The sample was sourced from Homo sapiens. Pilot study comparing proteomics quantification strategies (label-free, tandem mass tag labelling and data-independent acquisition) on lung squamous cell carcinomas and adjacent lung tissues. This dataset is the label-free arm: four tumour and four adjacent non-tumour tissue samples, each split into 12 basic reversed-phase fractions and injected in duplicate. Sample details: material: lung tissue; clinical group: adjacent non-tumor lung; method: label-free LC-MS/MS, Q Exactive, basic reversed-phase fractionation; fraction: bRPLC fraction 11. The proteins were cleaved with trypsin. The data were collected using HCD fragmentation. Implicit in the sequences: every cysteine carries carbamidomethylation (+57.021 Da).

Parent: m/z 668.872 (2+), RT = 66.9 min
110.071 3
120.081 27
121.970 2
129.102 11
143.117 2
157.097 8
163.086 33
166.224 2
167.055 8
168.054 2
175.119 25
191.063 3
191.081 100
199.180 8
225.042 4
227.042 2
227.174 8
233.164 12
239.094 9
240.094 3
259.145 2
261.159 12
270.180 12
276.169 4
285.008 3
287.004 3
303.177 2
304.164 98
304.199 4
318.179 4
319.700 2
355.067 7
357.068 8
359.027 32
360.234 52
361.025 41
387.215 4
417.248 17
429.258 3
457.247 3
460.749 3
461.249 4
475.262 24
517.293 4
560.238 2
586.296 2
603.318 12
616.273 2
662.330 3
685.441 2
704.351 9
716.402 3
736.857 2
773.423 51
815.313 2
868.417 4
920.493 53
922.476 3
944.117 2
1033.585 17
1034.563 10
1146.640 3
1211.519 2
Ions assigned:
immonium F 120.081
a(1) 163.086
y(1) 175.119
b(1) 191.081
internal-LL-CO 199.180
internal-LL 227.174
internal-LF-CO 233.164
internal-LF 261.159
a(2) 276.169
b(2) 304.164
internal-LFG 318.179
y(3) 360.234
y(7)^2 387.215
b(3) 417.248
y(4)-H2O 457.247
y(8)^2 460.749
y(4) 475.262
y(9)^2 517.293
y(5)-NH3 586.296
y(5) 603.318
y(6) 716.402
y(7) 773.423
y(8) 920.493
Sequence: (carb)-FLLFGIQDGKR (99%)
Calculated monoisotopic mass: 1335.7299 Da | Share of listed intensity explained: 69% | Bonds covered: 9 of 10 | Order not fixed by the main ion series: G9-K10